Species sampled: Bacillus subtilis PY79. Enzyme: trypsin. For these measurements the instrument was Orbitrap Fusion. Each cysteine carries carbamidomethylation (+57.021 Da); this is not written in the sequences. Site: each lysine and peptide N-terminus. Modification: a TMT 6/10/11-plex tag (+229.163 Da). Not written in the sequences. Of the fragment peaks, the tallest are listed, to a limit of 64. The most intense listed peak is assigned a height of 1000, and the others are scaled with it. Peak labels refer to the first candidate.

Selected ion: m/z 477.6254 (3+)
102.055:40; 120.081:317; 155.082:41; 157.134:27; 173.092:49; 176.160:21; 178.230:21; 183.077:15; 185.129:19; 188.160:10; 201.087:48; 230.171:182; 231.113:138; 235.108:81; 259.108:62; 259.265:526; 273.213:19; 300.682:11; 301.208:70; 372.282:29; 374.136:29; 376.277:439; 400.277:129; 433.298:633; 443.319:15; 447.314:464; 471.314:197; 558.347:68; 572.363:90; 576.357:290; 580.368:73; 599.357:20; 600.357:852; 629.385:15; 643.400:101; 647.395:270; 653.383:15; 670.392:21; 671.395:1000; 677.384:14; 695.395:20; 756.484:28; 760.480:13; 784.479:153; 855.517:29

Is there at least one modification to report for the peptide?
Nope.

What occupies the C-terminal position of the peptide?
K, lysine.

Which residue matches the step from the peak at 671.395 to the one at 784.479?
gap=113.084; residue=leucine or isoleucine (L/I); residue mass=113.084

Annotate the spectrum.
102.055 = E immonium; 157.134 = internal-AL-CO; 173.092 = internal-AE-CO; 183.077 = internal-AE-H2O; 185.129 = internal-AL; 201.087 = internal-AE; 230.171 = cleaved tag; 273.213 = a1; 301.208 = b1; 372.282 = a2; 376.277 = y1; 400.277 = b2; 443.319 = a3; 447.314 = y2; 471.314 = b3; 558.347 = y3-H2O; 572.363 = a4; 576.357 = y3; 600.357 = b4; 629.385 = y4-H2O; 643.400 = a5; 647.395 = y4; 653.383 = b5-H2O; 671.395 = b5; 756.484 = a6; 760.480 = y5; 784.479 = b6; 855.517 = b7

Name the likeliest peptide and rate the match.
AVAEALAEAK (high, 99%)

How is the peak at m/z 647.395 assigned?
The signal at m/z 647.395 is annotated y4: the last 4 residues (AEAK), charge 1+.

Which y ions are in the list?
y1, y2, y3, y4 and y5.